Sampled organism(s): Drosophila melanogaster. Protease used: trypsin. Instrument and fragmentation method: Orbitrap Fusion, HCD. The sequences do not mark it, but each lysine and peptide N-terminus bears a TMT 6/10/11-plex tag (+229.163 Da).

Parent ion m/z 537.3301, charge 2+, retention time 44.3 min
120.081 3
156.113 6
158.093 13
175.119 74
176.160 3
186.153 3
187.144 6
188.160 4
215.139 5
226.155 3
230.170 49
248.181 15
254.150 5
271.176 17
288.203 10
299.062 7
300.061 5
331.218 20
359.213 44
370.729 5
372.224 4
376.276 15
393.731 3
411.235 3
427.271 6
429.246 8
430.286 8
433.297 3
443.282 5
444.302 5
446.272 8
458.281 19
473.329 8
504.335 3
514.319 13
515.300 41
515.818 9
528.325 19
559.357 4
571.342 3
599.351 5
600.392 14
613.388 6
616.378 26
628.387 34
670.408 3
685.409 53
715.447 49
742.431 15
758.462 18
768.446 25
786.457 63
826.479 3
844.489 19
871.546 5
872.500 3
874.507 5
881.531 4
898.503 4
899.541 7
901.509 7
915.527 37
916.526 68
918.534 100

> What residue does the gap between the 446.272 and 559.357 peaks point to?
Gap: 113.085 | Match: leucine or isoleucine (L/I) | Residue mass: 113.084

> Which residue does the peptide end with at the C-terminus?
R, arginine.

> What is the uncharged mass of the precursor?
Multiplying (m/z − 1.00728) by 2 gives a neutral mass of 1072.646 Da.

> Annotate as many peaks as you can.
y_1-NH3 at 158.093, y_1 at 175.119, int. TI-CO at 187.144, int. TI at 215.139, cleaved tag at 230.170, y_2-NH3 at 271.176, y_2 at 288.203, a_1 at 331.218, b_1 at 359.213, y_3-NH3 at 372.224, y_4-NH3 at 429.246, a_2 at 430.286, y_4 at 446.272, b_2 at 458.281, b_3 at 515.300, precursor-H2O++ at 528.325, y_5 at 559.357, y_6-NH3 at 599.351, a_4 at 600.392, y_6 at 616.378, b_4 at 628.387, b_5 at 685.409, y_7 at 715.447, a_6 at 758.462, b_6-H2O at 768.446, b_6 at 786.457, a_7 at 871.546, b_7-H2O at 881.531, b_7 at 899.541

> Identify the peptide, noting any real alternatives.
  EVGIGTIR 99%

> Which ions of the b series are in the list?
b1, b2, b3, b4, b5, b6 and b7.

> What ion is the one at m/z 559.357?
At m/z 559.357: y_5, corresponding to the last 5 residues (IGTIR), charge 1+.

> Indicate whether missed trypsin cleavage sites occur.
Missed cleavages: none.

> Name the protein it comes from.
Isoform K of Inositol hexakisphosphate and diphosphoinositol-pentakisphosphate kinase (l(1)G0196, Q9VR59-7), residues 1452 to 1459; the same sequence is also encoded elsewhere (other genes: 1).